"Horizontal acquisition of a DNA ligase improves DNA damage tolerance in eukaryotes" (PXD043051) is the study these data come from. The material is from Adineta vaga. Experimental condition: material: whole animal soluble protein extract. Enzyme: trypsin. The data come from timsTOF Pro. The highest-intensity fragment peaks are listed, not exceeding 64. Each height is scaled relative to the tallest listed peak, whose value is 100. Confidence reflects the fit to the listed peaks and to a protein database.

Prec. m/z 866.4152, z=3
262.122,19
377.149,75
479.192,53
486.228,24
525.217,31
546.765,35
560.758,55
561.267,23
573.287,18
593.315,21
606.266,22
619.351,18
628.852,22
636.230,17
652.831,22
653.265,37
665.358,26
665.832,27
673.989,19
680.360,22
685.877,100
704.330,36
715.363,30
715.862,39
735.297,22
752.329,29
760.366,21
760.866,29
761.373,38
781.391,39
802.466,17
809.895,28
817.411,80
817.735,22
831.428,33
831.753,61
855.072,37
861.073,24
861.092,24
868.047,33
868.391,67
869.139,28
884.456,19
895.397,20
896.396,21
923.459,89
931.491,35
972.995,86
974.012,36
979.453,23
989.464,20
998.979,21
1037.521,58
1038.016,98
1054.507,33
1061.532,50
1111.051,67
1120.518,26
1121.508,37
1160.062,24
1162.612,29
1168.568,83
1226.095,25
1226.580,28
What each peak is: 665.36 (y5+); 760.37 (y12++); 809.90 (y13++); 923.46 (y15++); 973.00 (y16++); 1037.52 (y17++); 1111.05 (y18++); 1168.57 (y19++); 262.12 (b2+); 377.15 (b3+); 653.27 (b5+); 752.33 (b6+); 979.45 (b8+); 1160.06 (y19-NH3++); 636.23 (b5-NH3+); 735.30 (b6-NH3+); 760.87 (y12++ 13C); 761.37 (y12++ 13C2); 1038.02 (y17++ 13C)
Top hit: FNDFEVNLVSEHIWSDDYLVR, probability 90%
Modifications: none
Formula: C119H169N29O37
Calculated mass: 2596.2234 Da
Precursor mass error: +0.1 ppm
Intensity explained: 37%
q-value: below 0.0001
Measured neutral mass: 2596.224 Da